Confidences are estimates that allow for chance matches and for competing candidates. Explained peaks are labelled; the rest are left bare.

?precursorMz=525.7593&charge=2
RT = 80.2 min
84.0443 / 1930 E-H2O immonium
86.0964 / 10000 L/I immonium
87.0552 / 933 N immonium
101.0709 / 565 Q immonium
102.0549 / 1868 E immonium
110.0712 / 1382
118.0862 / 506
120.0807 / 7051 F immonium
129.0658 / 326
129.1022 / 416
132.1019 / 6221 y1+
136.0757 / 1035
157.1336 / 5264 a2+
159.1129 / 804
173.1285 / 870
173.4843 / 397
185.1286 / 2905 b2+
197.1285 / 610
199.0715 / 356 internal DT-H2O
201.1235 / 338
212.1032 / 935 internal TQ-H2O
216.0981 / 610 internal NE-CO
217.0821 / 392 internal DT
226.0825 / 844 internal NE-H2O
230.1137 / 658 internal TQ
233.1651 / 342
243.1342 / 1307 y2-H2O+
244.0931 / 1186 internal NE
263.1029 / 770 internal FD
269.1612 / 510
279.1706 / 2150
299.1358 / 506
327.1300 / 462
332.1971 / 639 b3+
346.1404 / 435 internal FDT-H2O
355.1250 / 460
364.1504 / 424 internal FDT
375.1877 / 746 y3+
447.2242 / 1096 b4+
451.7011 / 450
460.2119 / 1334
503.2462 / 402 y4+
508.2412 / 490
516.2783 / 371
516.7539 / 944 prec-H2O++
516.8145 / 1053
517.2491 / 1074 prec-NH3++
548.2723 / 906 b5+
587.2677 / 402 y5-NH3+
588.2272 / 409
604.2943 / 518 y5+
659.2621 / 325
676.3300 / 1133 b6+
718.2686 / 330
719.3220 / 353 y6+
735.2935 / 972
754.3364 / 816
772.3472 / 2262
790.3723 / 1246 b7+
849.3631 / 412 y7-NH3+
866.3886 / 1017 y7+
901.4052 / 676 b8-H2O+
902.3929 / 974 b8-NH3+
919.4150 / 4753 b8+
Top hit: ALFDTQNEL
How sure: secure
Modified residues: none
Calculated monoisotopic mass: 1049.5029 Da
Intensity explained: 76%
Bond coverage: 7 of 8
Residues the ladder does not order: A1-L2

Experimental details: Sample: Homo sapiens. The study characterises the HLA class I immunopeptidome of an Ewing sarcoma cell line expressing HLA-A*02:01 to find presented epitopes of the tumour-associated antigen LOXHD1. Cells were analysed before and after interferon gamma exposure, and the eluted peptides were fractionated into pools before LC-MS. No protease step here; the peptides were measured undigested. Spectra from Orbitrap Fusion, fragmentation method HCD.